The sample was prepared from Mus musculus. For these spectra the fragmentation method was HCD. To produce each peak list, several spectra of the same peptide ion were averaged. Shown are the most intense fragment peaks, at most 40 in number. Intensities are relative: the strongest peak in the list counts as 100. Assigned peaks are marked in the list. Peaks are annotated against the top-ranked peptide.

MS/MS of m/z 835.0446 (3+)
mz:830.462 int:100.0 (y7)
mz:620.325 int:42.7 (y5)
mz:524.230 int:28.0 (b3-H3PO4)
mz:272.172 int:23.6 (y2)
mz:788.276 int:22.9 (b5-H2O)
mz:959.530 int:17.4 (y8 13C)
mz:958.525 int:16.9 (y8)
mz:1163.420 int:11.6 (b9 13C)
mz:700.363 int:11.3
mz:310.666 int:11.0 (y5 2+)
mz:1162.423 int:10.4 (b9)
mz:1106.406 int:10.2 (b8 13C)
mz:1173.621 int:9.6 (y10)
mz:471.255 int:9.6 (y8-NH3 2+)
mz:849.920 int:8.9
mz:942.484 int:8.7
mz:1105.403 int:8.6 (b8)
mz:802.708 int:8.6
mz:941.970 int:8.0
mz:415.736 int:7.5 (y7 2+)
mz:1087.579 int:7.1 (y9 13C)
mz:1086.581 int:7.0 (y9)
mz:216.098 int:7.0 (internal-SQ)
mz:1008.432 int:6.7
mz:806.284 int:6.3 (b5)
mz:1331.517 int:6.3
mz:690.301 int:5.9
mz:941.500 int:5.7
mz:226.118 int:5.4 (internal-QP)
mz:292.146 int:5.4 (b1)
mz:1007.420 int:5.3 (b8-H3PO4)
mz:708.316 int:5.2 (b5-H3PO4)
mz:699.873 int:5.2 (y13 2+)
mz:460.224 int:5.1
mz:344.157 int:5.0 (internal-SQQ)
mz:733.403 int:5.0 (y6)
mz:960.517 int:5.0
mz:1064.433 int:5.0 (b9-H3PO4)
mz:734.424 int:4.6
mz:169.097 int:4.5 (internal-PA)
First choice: [+144.1021]-M[+15.9949]YS[+79.9663]PSPSDGPASQQPLPNHPR
ID confidence: good
Runners-up: [+144.1021]-M[+15.9949]YSPS[+79.9663]PSDGPASQQPLPNHPR (speculative)
The peaks do not settle the modification site.
Modifications: an iTRAQ 4-plex tag on the N-terminus, oxidation on M1 and phosphorylation on S3
Elemental formula: C101[13C]3H160N30[15N]O37PS
Monoisotopic mass: 2502.1121 Da
Explained intensity: 83%
Bonds covered: 11 of 20
Protein's organism: Mus musculus